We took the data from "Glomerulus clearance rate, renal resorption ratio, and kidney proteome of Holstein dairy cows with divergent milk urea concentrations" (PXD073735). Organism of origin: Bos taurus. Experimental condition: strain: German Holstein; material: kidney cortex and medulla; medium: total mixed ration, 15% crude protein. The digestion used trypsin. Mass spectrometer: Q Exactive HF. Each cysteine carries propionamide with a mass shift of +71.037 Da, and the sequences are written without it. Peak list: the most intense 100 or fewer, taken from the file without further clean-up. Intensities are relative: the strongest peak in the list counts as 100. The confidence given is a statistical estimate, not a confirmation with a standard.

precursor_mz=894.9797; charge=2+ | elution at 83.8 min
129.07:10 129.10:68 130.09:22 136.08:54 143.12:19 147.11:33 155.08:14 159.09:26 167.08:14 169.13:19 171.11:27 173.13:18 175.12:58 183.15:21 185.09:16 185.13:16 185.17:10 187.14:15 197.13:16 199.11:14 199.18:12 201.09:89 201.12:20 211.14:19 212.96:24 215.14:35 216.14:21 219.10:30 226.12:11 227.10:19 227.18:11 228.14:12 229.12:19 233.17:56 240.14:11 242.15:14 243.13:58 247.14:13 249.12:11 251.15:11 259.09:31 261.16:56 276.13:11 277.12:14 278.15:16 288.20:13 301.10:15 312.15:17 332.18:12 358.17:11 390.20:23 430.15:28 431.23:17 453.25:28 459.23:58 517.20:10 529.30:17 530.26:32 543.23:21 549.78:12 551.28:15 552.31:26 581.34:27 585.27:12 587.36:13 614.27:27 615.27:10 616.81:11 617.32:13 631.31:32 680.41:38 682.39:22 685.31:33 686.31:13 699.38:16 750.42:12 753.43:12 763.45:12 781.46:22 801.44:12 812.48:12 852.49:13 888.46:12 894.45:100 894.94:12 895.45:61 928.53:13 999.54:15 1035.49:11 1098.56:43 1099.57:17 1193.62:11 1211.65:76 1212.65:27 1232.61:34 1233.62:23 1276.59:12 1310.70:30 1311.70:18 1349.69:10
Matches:
* [Gln->pyro-Glu]-QSLFATKPGGGALVFLEA	high
PTMs: cyclisation to pyroglutamate on the N-terminus
Theoretical neutral mass: 1787.9458 Da
Precursor error: -0.5 ppm
Explained intensity: 24%
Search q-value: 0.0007
From protein: N-acetylgalactosamine kinase (GALK2, A0AAA9SZH8)
Neutral mass: 1787.945 Da
Fragment annotation: y(2)-H2O at 201.09 | y(2) at 219.10 | internal GAL at 242.15 | b(3) at 312.15 | y(3) at 332.18 | internal FLE at 390.20 | a(4) at 431.23 | internal PGGGAL at 453.25 | b(4) at 459.23 | b(5) at 530.26 | b(12)^2 at 549.78 | b(6) at 631.31 | b(12) at 1098.56 | b(12) iso1 at 1099.57 | b(13) at 1211.65 | b(13) iso1 at 1212.65 | b(14) at 1310.70 | b(14) iso1 at 1311.70